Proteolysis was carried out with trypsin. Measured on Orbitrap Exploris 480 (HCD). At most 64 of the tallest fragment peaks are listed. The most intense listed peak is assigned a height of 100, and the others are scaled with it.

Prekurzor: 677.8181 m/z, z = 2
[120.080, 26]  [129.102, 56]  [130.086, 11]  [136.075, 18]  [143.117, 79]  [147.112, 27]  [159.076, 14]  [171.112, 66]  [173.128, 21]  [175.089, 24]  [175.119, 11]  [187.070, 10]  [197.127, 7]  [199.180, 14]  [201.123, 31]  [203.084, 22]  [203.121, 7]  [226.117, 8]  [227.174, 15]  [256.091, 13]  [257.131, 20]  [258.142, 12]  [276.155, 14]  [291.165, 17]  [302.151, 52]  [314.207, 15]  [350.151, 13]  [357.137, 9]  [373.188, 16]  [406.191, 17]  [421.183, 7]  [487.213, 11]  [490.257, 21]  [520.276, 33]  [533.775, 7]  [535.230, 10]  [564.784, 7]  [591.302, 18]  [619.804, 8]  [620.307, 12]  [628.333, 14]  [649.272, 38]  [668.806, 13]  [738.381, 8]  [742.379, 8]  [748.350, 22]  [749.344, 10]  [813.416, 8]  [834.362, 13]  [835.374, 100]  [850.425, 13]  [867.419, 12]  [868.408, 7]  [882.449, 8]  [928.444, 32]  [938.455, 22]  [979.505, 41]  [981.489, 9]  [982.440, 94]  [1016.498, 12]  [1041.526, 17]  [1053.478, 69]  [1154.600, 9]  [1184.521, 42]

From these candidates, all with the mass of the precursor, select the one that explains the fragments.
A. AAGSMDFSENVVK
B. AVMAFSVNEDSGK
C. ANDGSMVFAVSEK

Selected: B, AVMAFSVNEDSGK. Match counts for b and y ions: 1 for A, 13 for B and 2 for C.

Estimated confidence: 99%
Fragment annotation: imm. F at 120.080 | y1-H2O at 129.102 | y1-NH3 at 130.086 | a2 at 143.117 | y1 at 147.112 | b2 at 171.112 | int MA-CO at 175.089 | int MA at 203.084 | y3 at 291.165 | b3 at 302.151 | int MAF at 350.151 | b4 at 373.188 | y4 at 406.191 | y5 at 535.230 | y6 at 649.272 | prec-H2O²⁺ at 668.806 | y7 at 748.350 | y8 at 835.374 | y9 at 982.440 | y10 at 1053.478 | y11 at 1184.521